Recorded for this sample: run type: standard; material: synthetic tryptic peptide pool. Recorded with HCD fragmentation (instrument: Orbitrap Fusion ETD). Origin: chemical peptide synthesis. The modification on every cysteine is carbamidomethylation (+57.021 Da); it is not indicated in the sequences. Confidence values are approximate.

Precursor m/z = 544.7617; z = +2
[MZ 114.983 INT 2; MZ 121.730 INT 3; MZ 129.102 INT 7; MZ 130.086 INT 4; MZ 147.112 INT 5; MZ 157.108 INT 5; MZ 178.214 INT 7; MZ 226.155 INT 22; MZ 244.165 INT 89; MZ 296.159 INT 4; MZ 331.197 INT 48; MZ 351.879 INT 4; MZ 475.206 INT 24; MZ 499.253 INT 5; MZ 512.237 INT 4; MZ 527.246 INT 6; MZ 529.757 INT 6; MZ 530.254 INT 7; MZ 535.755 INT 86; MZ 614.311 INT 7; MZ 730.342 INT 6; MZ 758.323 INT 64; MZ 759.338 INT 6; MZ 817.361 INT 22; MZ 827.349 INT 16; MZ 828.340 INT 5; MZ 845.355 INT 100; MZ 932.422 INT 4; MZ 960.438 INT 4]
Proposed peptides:
1. RCSAPGESPK [99%]
Modified residues: only the fixed ones | Chemical formula: C43H73N15O16S | Precursor mass error: +0.7 ppm | Share of listed intensity explained: 89% | Bonds covered: 4 of 9 | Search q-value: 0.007 | Measured neutral mass: 1087.509 Da | Order taken from the database: R1-A4, P5-E7
Interpreted peaks:
ion	m/z
y1-H2O	129.102
y1-NH3	130.086
y1	147.112
y2-H2O	226.155
y2	244.165
y3	331.197
b4	475.206
y5-H2O	499.253
precursor-H2O(2+)	535.755
y6	614.311
b7	758.323
b7 13C	759.338
a8	817.361
b8-H2O	827.349
b8-H2O 13C	828.340
b8	845.355